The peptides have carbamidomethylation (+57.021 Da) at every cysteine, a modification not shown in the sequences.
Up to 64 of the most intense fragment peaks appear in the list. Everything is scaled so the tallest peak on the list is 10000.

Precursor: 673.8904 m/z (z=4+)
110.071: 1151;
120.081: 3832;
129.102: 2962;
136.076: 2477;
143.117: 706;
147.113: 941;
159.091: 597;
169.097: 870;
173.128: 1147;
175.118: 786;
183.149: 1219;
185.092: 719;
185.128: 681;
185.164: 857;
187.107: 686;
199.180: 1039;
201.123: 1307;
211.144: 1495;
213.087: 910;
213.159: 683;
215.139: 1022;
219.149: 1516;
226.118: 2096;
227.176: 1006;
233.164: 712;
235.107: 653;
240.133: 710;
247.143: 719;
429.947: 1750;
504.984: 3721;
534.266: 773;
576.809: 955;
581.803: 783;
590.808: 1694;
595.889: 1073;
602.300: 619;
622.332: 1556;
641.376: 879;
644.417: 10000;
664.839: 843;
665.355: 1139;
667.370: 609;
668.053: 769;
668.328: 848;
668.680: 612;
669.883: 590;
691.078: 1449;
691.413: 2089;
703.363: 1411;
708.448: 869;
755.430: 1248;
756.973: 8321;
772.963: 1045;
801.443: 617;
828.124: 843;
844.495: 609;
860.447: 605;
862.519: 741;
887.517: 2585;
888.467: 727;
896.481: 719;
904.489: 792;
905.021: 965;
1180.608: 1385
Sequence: DKQIHPGFGSLPQPPLTLKPIRPR
Estimated confidence: highly likely
Alternatives: none found
Mods: none
Elemental formula: C124H202N36O31
Calculated mass: 2691.5337 Da
Matched intensity: 57%
Stretches of unproven order: D1-H5, P6-S10, P15-P23
What each peak is: 175.12: y1, 595.89: y10++, 644.42: y11++, 429.95: y11+++, 708.45: y12++, 756.97: y13++, 504.98: y13+++, 691.08: y19+++, 622.33: b5, 534.27: b10++, 1180.61: b11, 590.81: b11++, 703.36: b13++, 226.12: b2-H2O, 581.80: b11-H2O++, 173.13: internal-SL-CO, 183.15: internal-LP-CO, 201.12: internal-SL, 211.14: internal-LP, 215.14: internal-LT, 110.07: immonium H, 120.08: immonium F, 691.41: y19+++ isotope

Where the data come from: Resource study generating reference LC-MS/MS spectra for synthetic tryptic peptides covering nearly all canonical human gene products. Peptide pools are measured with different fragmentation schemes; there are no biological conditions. Experimental condition: run type: standard. The method of fragmentation was HCD. These are synthetic peptides, not a digest.